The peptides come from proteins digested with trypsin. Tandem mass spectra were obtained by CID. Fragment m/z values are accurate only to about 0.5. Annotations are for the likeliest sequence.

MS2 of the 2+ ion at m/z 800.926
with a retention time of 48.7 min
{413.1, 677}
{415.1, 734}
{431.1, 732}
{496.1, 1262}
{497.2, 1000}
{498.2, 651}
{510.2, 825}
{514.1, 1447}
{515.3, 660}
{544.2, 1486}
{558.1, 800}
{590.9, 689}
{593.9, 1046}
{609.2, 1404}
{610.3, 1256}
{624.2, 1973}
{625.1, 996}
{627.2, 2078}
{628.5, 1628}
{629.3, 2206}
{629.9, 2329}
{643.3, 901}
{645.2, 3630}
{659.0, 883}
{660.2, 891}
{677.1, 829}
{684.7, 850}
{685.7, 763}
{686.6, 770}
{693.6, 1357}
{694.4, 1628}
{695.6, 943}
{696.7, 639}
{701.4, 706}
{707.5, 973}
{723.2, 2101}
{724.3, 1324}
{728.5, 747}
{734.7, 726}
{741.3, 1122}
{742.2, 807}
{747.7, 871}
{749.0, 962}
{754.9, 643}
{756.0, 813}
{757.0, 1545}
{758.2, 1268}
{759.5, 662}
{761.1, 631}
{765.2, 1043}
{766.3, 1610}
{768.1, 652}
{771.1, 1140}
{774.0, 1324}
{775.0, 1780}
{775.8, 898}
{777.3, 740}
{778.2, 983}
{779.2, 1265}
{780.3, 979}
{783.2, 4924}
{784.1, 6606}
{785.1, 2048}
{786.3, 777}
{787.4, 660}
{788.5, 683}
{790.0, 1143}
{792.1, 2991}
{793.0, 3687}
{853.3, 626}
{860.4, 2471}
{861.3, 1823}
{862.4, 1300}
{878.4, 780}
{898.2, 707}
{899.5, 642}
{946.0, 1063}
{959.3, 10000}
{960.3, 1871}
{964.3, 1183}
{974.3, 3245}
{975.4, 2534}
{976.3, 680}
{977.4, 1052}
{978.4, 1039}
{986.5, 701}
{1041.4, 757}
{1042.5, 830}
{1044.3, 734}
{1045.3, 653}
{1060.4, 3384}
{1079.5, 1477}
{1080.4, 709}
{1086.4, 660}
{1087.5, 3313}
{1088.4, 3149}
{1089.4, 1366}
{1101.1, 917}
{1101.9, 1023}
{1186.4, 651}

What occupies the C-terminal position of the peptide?
Residue: arginine (R).

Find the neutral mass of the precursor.
Taking the proton mass 1.00728 off the m/z and then multiplying by 2 gives 1599.837 Da.

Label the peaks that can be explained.
b4 (415.1) | b5-H2O (496.1) | y4 (510.2) | b5 (514.1) | b5 iso1 (515.3) | y9++ (544.2) | y10++ (593.9) | b6-H2O (609.2) | y5 (624.2) | y5 iso1 (625.1) | b6 (627.2) | y11++ (629.3) | y6 (723.2) | b7 (741.3) | precursor-H2O++ (792.1) | y7 (860.4) | b8 (878.4) | b9-H2O (959.3) | b9-H2O iso1 (960.3) | y8 (974.3) | y8 iso1 (975.4) | b9 (977.4) | y9 (1087.5)

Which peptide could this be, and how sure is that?
1. TLEAVLNHVNTYAR (99%)

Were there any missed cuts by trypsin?
Missed sites: 0.

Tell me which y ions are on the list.
y4, y5, y6, y7, y8, y9, y10 and y11.

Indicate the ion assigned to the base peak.
m/z 959.3 is labelled b9-H2O, which refers to the first 9 residues (TLEAVLNHV), charge 1+ after loss of water.